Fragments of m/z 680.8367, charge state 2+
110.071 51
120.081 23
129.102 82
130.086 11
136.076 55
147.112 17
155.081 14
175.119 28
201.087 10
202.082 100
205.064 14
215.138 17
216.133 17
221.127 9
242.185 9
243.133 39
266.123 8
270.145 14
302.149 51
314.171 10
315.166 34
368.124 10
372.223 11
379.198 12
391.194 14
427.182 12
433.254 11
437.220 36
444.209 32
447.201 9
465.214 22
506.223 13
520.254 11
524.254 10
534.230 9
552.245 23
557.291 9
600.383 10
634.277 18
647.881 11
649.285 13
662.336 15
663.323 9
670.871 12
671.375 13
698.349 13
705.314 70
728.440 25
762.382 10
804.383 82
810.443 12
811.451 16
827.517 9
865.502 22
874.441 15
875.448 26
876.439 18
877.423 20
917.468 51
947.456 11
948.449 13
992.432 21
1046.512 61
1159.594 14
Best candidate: SNIEIVAQDSER (99%)
Molecular formula: C55H93N17O23
Monoisotopic mass: 1359.6630 Da
Mass error: -3.1 ppm
Matched intensity: 37%
From protein: Bee-milk protein (100113779, A0A7M7QCY3)
Protein positions: 331-342
Precursor neutral mass: 1359.659 Da
What each peak is: 175.119 y1; 202.082 b2; 315.166 b3; 391.194 y3; 427.182 b4-NH3; 444.209 b4; 506.223 y4; 557.291 b5; 634.277 y5; 705.314 y6; 804.383 y7; 917.468 y8; 1046.512 y9; 1159.594 y10

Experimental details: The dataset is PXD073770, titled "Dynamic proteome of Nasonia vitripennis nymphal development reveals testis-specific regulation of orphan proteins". The sample under study is from Nasonia vitripennis. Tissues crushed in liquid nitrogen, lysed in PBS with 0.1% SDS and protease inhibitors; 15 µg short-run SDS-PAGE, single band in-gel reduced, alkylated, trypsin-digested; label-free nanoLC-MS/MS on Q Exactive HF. The enzyme used for digestion was trypsin. What were the spectra measured on? Q Exactive HF.